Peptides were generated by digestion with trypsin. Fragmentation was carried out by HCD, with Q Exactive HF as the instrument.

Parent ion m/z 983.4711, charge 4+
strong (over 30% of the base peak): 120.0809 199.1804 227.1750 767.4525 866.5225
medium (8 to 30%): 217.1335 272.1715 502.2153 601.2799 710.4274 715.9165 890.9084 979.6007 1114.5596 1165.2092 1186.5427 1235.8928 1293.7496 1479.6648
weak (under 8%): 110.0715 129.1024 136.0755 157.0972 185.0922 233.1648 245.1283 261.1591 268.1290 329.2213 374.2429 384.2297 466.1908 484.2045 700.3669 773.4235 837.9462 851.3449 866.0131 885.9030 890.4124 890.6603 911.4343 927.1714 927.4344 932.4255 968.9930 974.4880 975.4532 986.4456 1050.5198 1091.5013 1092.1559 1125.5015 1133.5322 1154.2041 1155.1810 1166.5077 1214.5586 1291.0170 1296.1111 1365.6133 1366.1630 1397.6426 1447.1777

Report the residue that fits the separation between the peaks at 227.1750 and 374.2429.
The distance between the peaks is 147.0679, which fits the residue mass of phenylalanine (F), 147.0684.

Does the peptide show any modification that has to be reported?
Yes. Modification(s): oxidation on M12 and carbamidomethylation on C13.

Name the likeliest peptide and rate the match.
IIFPSTSEVYGM[Oxidation]C[Carbamidomethyl]SDKYFDEDHSNLIVGPVNKPR, confident, 99%

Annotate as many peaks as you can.
- 110.0715: immonium H
- 120.0809: immonium F
- 129.1024: VG-28 internal
- 136.0755: immonium Y
- 157.0972: VG internal
- 185.0922: PS internal
- 199.1804: a2
- 217.1335: FP-28 internal
- 227.1750: b2
- 233.1648: IF-28 internal
- 245.1283: FP internal
- 261.1591: IF internal
- 272.1715: y2
- 374.2429: b3
- 384.2297: y7^2+
- 502.2153: PSTSE internal
- 601.2799: PSTSEV internal
- 710.4274: y6
- 715.9165: y13^2+
- 767.4525: y7
- 773.4235: y14^2+
- 837.9462: y15^2+
- 866.5225: y8
- 968.9930: y17^2+
- 979.6007: y9
- 986.4456: y25^3+
- 1050.5198: y18^2+
- 1091.5013: y28^3+
- 1114.5596: y19^2+
- 1154.2041: y30^3+
- 1186.5427: y31^3+
- 1293.7496: y12
- 1397.6426: y24^2+

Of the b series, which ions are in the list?
b2 and b3.